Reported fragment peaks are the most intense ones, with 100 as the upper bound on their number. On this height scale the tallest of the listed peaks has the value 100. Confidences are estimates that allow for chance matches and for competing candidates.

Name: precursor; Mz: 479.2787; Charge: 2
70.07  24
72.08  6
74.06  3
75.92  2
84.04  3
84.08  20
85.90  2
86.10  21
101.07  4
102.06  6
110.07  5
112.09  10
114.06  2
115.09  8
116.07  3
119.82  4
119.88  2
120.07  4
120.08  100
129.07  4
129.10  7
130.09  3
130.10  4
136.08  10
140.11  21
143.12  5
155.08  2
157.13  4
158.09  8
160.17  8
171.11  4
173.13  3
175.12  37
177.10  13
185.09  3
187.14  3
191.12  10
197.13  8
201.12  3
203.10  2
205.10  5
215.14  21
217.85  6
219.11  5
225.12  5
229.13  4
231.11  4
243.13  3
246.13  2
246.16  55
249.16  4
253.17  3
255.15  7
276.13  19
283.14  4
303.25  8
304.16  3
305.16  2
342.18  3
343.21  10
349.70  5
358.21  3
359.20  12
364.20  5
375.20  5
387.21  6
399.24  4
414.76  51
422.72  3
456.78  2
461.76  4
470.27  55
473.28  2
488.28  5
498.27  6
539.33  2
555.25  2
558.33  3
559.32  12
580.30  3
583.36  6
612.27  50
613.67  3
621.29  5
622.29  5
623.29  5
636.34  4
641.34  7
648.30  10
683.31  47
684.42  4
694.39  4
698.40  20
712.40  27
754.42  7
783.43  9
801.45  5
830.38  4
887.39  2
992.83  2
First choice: ELRALEAR
Certainty: confident
Theoretical neutral mass: 956.5403 Da
Precursor mass error: +2.6 ppm
Share of listed intensity explained: 39%
Cleavages seen: 7 of 7
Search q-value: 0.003
From protein: AH receptor-interacting protein (AIP, O00170)
Protein positions: 305-312
Species: Homo sapiens
Order taken from the database: none
Assigned peaks:
84.04,imm(E-H2O)
86.10,imm(L/I)
102.06,a1+
112.09,imm(R-NH3)
158.09,y1-NH3+
175.12,y1+
215.14,a2+
225.12,b2-H2O+
229.13,y2-NH3+
243.13,b2+
246.16,y2+
349.70,y6-NH3++
358.21,y6++
375.20,y3+
399.24,b3+
414.76,y7++
470.27,b4+
488.28,y4+
559.32,y5+
583.36,b5+
694.39,b6-H2O+
698.40,y6-NH3+
712.40,b6+
783.43,b7+

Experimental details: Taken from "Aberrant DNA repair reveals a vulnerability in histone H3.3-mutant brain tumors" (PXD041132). Species of origin: Homo sapiens. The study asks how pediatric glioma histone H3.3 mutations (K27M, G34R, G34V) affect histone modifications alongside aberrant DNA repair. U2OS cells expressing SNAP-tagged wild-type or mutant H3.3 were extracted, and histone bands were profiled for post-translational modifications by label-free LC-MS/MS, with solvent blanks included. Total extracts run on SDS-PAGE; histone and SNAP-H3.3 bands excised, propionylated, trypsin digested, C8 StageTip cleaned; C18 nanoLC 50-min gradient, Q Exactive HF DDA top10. The sample: strain: U2OS; material: cells (histone gel bands from total extract). Peptides were generated by digestion with trypsin. Mass spectrometer: Q Exactive HF. Fragmentation method: HCD.